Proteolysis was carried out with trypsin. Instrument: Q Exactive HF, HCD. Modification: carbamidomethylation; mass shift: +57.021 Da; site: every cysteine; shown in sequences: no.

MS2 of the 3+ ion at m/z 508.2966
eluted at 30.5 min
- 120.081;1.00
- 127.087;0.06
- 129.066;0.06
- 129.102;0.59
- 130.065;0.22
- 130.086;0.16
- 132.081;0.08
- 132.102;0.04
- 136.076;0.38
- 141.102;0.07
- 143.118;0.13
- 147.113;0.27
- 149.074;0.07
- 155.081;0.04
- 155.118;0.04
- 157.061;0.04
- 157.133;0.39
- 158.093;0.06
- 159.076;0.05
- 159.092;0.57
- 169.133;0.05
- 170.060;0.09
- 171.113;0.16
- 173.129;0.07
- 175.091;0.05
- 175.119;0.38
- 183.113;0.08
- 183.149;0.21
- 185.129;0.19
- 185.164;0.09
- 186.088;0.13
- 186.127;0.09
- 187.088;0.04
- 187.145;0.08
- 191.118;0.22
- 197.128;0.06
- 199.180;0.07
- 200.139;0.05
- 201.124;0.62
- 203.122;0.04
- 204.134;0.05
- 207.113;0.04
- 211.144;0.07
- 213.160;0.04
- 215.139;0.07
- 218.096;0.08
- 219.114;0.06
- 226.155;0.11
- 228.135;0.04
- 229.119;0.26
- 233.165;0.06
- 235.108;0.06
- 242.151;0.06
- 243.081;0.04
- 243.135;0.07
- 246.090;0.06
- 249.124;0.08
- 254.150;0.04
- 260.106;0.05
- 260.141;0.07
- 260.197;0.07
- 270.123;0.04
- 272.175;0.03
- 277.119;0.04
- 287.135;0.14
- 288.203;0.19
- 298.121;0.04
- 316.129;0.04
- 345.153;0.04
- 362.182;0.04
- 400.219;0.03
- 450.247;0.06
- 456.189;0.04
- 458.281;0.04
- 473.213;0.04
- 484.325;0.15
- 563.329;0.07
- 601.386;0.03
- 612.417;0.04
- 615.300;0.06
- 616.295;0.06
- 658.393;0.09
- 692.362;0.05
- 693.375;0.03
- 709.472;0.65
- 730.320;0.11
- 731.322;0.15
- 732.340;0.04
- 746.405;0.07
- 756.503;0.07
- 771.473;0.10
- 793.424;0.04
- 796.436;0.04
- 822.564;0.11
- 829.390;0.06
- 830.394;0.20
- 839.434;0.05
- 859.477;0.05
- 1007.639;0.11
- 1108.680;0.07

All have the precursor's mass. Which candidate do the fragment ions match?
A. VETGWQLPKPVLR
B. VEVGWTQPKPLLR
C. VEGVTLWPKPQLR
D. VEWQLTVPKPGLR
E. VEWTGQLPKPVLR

E

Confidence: secure
Fragment ions: {"y(1)-17": 158.093, "imm. W": 159.092, "y(1)": 175.119, "a(2)": 201.124, "b(2)": 229.119, "int. TGQ": 287.135, "y(2)": 288.203, "int. TGQL": 400.219, "int. WTGQ": 473.213, "y(4)": 484.325, "y(5)": 612.417, "y(6)": 709.472, "y(7)": 822.564, "y(9)": 1007.639, "y(10)": 1108.680}